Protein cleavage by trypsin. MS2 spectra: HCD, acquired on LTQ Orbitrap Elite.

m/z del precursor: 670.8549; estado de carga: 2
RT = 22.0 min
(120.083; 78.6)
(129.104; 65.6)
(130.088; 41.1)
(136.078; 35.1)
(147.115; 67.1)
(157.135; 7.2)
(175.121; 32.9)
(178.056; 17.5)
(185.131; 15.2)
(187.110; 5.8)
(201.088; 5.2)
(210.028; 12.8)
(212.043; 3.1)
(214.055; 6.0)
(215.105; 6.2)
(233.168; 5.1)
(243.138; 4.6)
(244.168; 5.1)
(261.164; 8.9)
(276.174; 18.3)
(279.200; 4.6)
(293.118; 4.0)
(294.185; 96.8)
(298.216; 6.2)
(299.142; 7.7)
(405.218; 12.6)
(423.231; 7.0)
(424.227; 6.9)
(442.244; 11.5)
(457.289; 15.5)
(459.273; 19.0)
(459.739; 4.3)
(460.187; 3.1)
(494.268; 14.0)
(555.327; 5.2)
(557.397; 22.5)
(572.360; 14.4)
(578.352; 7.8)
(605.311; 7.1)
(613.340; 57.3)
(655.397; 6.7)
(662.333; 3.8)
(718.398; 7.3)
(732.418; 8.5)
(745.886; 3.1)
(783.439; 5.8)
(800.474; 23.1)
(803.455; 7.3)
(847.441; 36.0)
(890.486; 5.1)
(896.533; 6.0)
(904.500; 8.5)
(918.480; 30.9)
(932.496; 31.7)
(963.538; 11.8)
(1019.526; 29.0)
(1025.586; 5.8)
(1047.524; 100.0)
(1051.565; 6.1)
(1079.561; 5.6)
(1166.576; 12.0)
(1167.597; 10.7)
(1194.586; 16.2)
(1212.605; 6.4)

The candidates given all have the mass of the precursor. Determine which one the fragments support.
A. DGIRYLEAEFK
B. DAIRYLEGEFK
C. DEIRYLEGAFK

The answer is A. Looking at matched b and y ions, we get 14 for A, 9 for B and 5 for C.

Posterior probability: 90%
Fragment matches:
147.115 y1
294.185 y2
423.231 y3
494.268 y4
613.340 y10 2+
442.244 b4
605.311 b5
718.398 b6
847.441 b7
424.227 b7 2+
918.480 b8
459.739 b8 2+
1047.524 b9
1194.586 b10
129.104 y1-H2O
130.088 y1-NH3
276.174 y2-H2O
405.218 y3-H2O
890.486 a8
1019.526 a9
201.088 int(EA)
243.138 int(LE)
120.083 immonium F
136.078 immonium Y